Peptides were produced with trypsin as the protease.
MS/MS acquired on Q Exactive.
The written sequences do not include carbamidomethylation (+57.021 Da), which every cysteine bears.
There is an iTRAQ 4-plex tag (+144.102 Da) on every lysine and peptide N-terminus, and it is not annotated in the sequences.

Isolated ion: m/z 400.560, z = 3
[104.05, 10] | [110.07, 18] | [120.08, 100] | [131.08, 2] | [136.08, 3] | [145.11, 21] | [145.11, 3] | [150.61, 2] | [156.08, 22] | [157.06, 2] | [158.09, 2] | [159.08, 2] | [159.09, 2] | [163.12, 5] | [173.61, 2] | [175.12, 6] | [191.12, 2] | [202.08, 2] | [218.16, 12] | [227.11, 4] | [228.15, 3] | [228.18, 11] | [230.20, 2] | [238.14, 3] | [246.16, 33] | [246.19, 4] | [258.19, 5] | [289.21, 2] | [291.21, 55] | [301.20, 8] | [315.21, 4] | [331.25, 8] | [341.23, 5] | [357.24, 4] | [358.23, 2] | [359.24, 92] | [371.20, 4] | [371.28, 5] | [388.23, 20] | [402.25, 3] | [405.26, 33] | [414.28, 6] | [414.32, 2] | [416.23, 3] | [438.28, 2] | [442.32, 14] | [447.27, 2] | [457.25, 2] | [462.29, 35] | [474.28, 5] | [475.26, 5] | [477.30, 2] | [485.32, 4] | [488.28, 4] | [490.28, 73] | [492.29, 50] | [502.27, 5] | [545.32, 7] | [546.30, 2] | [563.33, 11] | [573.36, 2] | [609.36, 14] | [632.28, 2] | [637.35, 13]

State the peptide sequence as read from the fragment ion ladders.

The precursor has m/z 400.560 and charge 3+, which gives a neutral mass of 1198.658 Da.

In the y series, reading runs from the C-terminus and begins at water plus a proton (19.018):
y1 291.21: +272.19 = K(+144.10)
y2 405.26: +114.05 = N
y3 492.29: +87.03 = S
y4 563.33: +71.04 = A
Mass difference, last y ion to MH+: 636.34 = a gap that this step does not resolve

b ladder (N-terminus first), start = proton (1.007):
b1 246.16: +245.15 = T with the terminal +144.10
b2 359.24: +113.08 = L/I
b3 490.28: +131.04 = M
b4 637.35: +147.07 = F

The spectrum is assigned to TLMFASNK, calculated mass 1198.662 Da. The mass differences alone cannot distinguish L from I.

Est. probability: 99%
Assignments: 291.21 y1; 405.26 y2; 492.29 y3; 563.33 y4; 246.16 b1; 359.24 b2; 490.28 b3; 637.35 b4; 388.23 y2-NH3; 474.28 y3-H2O; 475.26 y3-NH3; 238.14 y3-NH3++; 545.32 y4-H2O; 546.30 y4-NH3; 341.23 b2-H2O; 218.16 a1; 331.25 a2; 462.29 a3; 609.36 a4; 131.08 internal AS-CO; 159.08 internal AS; 202.08 internal SN; 104.05 immonium M; 120.08 immonium F; 145.11 cleaved tag